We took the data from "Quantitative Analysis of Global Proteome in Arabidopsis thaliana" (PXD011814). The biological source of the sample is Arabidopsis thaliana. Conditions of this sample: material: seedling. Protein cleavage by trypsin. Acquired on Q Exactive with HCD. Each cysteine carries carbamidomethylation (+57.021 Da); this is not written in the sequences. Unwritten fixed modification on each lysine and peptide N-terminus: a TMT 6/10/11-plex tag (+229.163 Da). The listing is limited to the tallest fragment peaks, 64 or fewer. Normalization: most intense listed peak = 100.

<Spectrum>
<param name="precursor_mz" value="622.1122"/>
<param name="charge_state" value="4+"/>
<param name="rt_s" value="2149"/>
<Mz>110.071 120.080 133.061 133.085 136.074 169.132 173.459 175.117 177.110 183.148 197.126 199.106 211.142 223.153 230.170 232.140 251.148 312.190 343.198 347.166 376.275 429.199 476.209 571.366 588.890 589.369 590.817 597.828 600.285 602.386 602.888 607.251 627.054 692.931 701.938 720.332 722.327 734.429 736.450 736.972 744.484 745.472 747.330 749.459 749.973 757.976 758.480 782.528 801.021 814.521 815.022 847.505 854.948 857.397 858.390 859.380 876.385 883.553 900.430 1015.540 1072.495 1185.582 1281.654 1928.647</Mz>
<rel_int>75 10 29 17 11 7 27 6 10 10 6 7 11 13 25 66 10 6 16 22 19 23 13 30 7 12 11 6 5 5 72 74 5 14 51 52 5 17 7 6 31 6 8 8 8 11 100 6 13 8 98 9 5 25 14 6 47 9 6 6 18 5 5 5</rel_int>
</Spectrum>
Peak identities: 110.071 -> imm H | 136.074 -> imm Y | 175.117 -> y1 | 199.106 -> internal-PT | 223.153 -> internal-IH-CO | 230.170 -> intact tag | 232.140 -> y2 | 251.148 -> internal-IH | 312.190 -> internal-PTL | 347.166 -> y3 | 429.199 -> y7++ | 476.209 -> y4 | 571.366 -> b3 | 589.369 -> b11+++ | 602.888 -> b6++ | 607.251 -> y5 | 692.931 -> b8-H2O++ | 701.938 -> b8++ | 720.332 -> y6 | 734.429 -> b4 | 749.973 -> b9-NH3++ | 758.480 -> b9++ | 815.022 -> b10++ | 847.505 -> b5 | 857.397 -> y7 | 883.553 -> b11++ | 1015.540 -> y15++ | 1281.654 -> y11
Candidate sequences:
- LLDYIKPTLIHIMEN[+0.9840]GR, probability 0.99
Formula: C108[13C]8H191N25[15N]2O30S
Calculated mass: 2484.4180 Da
Intensity explained: 67%
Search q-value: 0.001